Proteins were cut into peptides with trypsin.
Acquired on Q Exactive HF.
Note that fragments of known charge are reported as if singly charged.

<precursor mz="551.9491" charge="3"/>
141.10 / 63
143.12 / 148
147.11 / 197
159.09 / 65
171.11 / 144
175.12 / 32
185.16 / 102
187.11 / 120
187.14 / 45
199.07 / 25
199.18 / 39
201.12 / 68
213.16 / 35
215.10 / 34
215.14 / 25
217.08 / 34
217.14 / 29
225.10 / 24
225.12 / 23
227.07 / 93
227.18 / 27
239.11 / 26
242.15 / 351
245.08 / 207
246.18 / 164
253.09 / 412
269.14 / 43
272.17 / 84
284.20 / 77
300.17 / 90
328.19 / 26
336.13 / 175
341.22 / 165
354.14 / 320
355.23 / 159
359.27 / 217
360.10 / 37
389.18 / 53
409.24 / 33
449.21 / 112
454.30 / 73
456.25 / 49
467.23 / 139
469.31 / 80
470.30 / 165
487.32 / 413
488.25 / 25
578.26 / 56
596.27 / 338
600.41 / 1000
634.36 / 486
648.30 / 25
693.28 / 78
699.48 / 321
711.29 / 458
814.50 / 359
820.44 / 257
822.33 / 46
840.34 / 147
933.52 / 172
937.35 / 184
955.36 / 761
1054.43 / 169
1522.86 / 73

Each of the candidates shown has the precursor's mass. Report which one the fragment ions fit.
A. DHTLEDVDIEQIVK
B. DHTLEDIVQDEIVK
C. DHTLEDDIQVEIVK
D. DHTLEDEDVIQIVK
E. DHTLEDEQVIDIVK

D, i.e. DHTLEDEDVIQIVK. Match counts for b and y ions: 10 for A, 9 for B, 9 for C, 16 for D and 11 for E.

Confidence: very high
Ions assigned: y_1 147.11 | int(VI-CO) 185.16 | int(DV-CO) 187.11 | int(TL-CO) 187.14 | int(VI) 213.16 | int(DV) 215.10 | int(TL) 215.14 | int(ED-CO) 217.08 | a_2 225.10 | int(ED-H2O) 227.07 | int(HT) 239.11 | int(IQ) 242.15 | int(ED) 245.08 | y_2 246.18 | b_2 253.09 | int(DVI) 328.19 | b_3-H2O 336.13 | int(VIQ) 341.22 | b_3 354.14 | int(IQI) 355.23 | y_3 359.27 | int(DED) 360.10 | b_4-H2O 449.21 | int(VIQI) 454.30 | int(DVIQ) 456.25 | b_4 467.23 | y_4-H2O 469.31 | y_4-NH3 470.30 | y_4 487.32 | b_5-H2O 578.26 | b_5 596.27 | y_5 600.41 | b_11++ 648.30 | b_6-H2O 693.28 | y_6 699.48 | b_6 711.29 | y_7 814.50 | b_7-H2O 822.33 | b_7 840.34 | b_8-H2O 937.35 | b_8 955.36 | b_9 1054.43